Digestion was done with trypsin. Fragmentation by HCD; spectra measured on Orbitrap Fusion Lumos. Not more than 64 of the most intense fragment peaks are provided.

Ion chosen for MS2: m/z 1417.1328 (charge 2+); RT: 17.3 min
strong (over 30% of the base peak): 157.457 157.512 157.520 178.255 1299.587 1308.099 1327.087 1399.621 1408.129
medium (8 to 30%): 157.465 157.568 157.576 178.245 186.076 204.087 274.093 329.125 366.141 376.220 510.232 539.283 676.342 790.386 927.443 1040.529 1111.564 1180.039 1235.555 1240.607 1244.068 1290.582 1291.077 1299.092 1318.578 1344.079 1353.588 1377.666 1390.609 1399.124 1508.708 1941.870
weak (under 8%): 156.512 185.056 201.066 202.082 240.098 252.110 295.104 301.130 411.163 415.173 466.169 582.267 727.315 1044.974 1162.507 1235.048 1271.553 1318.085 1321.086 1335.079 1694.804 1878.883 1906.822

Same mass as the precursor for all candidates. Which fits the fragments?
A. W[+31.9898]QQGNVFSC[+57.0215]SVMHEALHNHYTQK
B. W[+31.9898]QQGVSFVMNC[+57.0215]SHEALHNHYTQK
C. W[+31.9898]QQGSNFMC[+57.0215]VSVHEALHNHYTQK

A = W[+31.9898]QQGNVFSC[+57.0215]SVMHEALHNHYTQK. Series b and y, matched ions: 18 for A, 14 for B and 14 for C.

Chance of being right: 0.90
Annotation:
  252.110 HN internal
  301.130 HY internal
  329.125 b2-H2O
  376.220 y3
  415.173 NHY internal
  539.283 y4
  676.342 y5
  727.315 b6-H2O
  790.386 y6
  927.443 y7
  1040.529 y8
  1044.974 y17^2
  1111.564 y9
  1180.039 y20^2
  1235.555 y21-NH3^2
  1240.607 y10
  1244.068 y21^2
  1299.092 y22-H2O^2
  1299.587 y22-NH3^2
  1308.099 y22^2
  1335.079 b22-H2O^2
  1344.079 b22^2
  1377.666 y11
  1408.129 prec-H2O^2
  1508.708 y12
  1694.804 y14
  1906.822 b16
  1941.870 y16